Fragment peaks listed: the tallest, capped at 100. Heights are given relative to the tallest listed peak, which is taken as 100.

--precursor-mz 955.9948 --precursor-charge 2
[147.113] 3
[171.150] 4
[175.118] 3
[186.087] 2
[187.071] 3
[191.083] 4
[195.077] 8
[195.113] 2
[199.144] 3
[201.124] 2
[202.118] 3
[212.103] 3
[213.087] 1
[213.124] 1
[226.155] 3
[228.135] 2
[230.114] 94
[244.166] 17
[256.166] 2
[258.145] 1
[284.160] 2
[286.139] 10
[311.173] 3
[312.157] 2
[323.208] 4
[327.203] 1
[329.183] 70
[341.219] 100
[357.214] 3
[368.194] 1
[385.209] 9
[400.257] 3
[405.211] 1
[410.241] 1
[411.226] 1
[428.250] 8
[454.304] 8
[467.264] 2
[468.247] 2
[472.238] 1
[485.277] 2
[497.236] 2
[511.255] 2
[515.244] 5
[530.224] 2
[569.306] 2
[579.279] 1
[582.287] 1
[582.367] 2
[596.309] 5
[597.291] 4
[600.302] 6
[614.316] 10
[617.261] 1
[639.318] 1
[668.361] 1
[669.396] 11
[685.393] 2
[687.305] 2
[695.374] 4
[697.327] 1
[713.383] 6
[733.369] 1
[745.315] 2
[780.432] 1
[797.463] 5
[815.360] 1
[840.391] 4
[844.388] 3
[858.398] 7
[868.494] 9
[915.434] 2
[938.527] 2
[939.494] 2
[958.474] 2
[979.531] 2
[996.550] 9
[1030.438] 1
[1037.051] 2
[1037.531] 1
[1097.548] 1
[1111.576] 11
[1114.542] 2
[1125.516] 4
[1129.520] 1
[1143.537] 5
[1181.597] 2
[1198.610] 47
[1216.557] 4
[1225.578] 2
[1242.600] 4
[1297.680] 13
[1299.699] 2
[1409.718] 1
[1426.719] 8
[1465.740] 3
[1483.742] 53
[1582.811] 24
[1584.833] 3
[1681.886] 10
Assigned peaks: y1 +K at 147.113 | y2 +P at 244.166 | y3 +P at 341.219 | y4 +L at 454.304 | y5 +Q at 582.367 | y6 +S at 669.396 | y8 +AQ at 868.494 | y9 +Q at 996.550 | y10 +D at 1111.576 | y11 +S at 1198.610 | y12 +V at 1297.680 | y13 +E at 1426.719 | y14 +G at 1483.742 | y15 +V at 1582.811 | y16 +V at 1681.886 | b2 +TQ at 230.114 | b3 +V at 329.183 | b4 +V at 428.250 | b5 +G at 485.277 | b6 +E at 614.316 | b7 +V at 713.383 | b11 at 1114.542 | b12 +Q at 1242.600 | y2-H2O at 226.155 | y3-H2O at 323.208 | y7-NH3 at 780.432 | y9-NH3 at 979.531 | y14-H2O at 1465.740 | y14-H2O++ at 733.369 | b2-H2O at 212.103 | b2-NH3 at 213.087 | b3-H2O at 311.173 | b3-NH3 at 312.157 | b4-H2O at 410.241 | b4-NH3 at 411.226 | b5-H2O at 467.264 | b5-NH3 at 468.247 | b6-H2O at 596.309 | b6-NH3 at 597.291 | b7-H2O at 695.374 | b12-NH3 at 1225.578 | a2 at 202.118 | a4 at 400.257 | a7 at 685.393 | internal VV-CO at 171.150 | internal GE at 187.071 | internal PP at 195.113 | internal VV at 199.144 | internal QV at 228.135 | internal VVG at 256.166 | internal VGE at 286.139 | internal QVV at 327.203 | internal VVGE at 385.209
Possible sequences:
1) TQVVGEVSDQAQSQLPPK (99%)
Mods: none
Share of listed intensity explained: 84%
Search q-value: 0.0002
Protein: peptidylprolyl isomerase (fkbP1, A0ABY3Z9R2)
Location: 115-132
Observed mass: 1909.975 Da
Order not fixed by the main ion series: T1-Q2

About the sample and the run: This sample is of Streptomyces rimosus subsp. rimosus origin. The sample: material: cells. The protease used was trypsin. Analysis was carried out on Q Exactive HF. Where isotope peaks gave a fragment's charge, it was converted to its singly charged m/z.